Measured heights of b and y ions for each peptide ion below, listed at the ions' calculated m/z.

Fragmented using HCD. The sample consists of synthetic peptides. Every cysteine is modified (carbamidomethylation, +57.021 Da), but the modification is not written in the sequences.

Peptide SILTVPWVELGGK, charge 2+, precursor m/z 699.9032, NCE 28
147.1128(0.3) [y1] / 201.1234(20.1) [b2] / 204.1343(0.3) [y2] / 261.1557(1.5) [y3] / 314.2074(8.2) [b3] / 374.2398(2.6) [y4] / 415.2551(9.3) [b4] / 443.2451(8.6) [y8++] / 492.7793(2.8) [y9++] / 503.2824(3.0) [y5] /
514.3235(2.6) [b5] / 599.8452(1.2) [y11++] / 602.3508(2.1) [y6] / 788.4301(1.9) [y7] / 885.4828(100.0) [y8] / 984.5513(10.3) [y9] / 1085.5990(15.9) [y10] / 1198.6830(10.0) [y11]

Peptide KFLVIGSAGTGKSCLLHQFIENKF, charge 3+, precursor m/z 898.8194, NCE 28
166.0863(57.3) [y1] / 276.1707(35.0) [b2] / 294.1812(53.8) [y2] / 389.2547(56.2) [b3] / 408.2242(52.0) [y3] / 488.3231(100.0) [b4] / 537.2667(15.8) [y4] / 601.4072(87.8) [b5] / 650.3508(17.0) [y5] / 797.4192(25.3) [y6] /
925.4778(32.3) [y7] / 949.5195(18.4) [b18++] / 975.4987(15.1) [y17++] / 1019.0148(24.8) [y18++] / 1047.5255(89.0) [y19++] / 1062.5367(31.8) [y8] / 1104.0675(60.0) [y20++] / 1153.6017(31.1) [y21++] / 1210.1438(27.3) [y22++]

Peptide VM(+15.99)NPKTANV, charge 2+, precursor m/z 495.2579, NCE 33
118.0863(32.9) [y1] / 232.1292(23.4) [y2] / 247.1111(70.4) [b2] / 361.1540(33.7) [b3] / 379.6969(7.2) [b7++] / 404.2140(5.4) [y4] / 445.7237(7.1) [y8++] / 532.3090(26.5) [y5] / 586.3018(5.1) [b5] / 629.3617(100.0) [y6] /
687.3494(13.1) [b6] / 743.4046(72.7) [y7] / 758.3865(28.1) [b7] / 872.4294(29.8) [b8] / 890.4400(22.5) [y8]

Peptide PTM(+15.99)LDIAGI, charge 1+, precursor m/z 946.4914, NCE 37
132.1019(2.7) [y1] / 189.1234(4.5) [y2] / 199.1077(33.4) [b2] / 260.1605(1.6) [y3] / 346.1431(90.4) [b3] / 459.2272(29.5) [b4] / 574.2542(100.0) [b5] / 687.3382(2.5) [b6]